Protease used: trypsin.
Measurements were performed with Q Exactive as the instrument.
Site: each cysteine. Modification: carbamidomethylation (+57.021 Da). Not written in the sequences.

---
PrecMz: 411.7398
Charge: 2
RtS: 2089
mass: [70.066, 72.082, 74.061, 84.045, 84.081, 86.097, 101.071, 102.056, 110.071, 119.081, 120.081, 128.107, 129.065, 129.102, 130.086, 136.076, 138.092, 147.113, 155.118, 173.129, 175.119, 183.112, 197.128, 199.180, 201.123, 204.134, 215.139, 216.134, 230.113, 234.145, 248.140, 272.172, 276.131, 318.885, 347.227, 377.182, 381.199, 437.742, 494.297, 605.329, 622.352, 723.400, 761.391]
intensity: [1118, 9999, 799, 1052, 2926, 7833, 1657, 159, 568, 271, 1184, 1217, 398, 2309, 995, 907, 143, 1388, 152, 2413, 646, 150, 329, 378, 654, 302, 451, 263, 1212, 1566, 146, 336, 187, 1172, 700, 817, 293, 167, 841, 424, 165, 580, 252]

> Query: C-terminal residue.
K = lysine.

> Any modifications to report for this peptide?
Negative.

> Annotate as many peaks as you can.
mz,ion
147.113,y_1
234.145,y_2
347.227,y_3
494.297,y_4
622.352,y_5
723.400,y_6
201.123,b_2
129.102,y_1-H2O
130.086,y_1-NH3
216.134,y_2-H2O
605.329,y_5-NH3
183.112,b_2-H2O
173.129,a_2
230.113,int TQ
377.182,int TQF
72.082,Imm-V
74.061,Imm-T
84.045,Imm-Q-NH3
84.081,Imm-K-NH3
86.097,Imm-L/I
101.071,Imm-Q
120.081,Imm-F

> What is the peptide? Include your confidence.
VTQFLSK
Conf.: 99%